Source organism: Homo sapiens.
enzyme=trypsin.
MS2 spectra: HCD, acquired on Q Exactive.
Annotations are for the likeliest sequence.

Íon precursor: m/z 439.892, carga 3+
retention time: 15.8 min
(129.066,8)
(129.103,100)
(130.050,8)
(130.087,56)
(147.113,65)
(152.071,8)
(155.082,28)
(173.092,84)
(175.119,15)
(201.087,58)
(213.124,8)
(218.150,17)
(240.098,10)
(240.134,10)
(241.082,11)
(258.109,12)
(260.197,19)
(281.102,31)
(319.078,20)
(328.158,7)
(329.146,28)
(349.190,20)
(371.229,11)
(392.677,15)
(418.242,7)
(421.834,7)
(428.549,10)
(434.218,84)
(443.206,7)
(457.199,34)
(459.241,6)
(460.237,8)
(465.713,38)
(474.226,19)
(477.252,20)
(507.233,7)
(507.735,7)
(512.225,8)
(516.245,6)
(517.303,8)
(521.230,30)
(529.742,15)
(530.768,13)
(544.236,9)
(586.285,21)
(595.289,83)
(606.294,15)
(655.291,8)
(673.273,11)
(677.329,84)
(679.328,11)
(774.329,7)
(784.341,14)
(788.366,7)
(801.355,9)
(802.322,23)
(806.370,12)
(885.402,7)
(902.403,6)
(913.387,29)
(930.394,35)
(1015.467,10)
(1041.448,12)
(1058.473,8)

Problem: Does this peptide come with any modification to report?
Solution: No modifications to list.

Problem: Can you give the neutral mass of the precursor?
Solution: 1316.654 Da = 3 × (m/z − 1.00728).

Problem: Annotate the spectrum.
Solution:
- 147.113: y1
- 260.197: y2
- 517.303: y4
- 530.768: y8 2+
- 595.289: y9 2+
- 465.713: b7 2+
- 1058.473: b8
- 529.742: b8 2+
- 586.285: b9 2+
- 129.103: y1-H2O
- 130.087: y1-NH3
- 371.229: y3-NH3
- 240.134: b2-H2O
- 328.158: b5-NH3 2+
- 784.341: b6-NH3
- 392.677: b6-NH3 2+
- 913.387: b7-NH3
- 457.199: b7-NH3 2+
- 1041.448: b8-NH3
- 521.230: b8-NH3 2+
- 434.218: parent-NH3 3+
- 240.098: int EQ-H2O
- 258.109: int EQ
- 544.236: int EREE

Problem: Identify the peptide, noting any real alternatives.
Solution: KEREEEEQLK (0.99)

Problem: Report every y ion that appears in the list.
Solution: y1, y2, y4, y8 and y9.

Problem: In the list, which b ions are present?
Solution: b7, b8 and b9.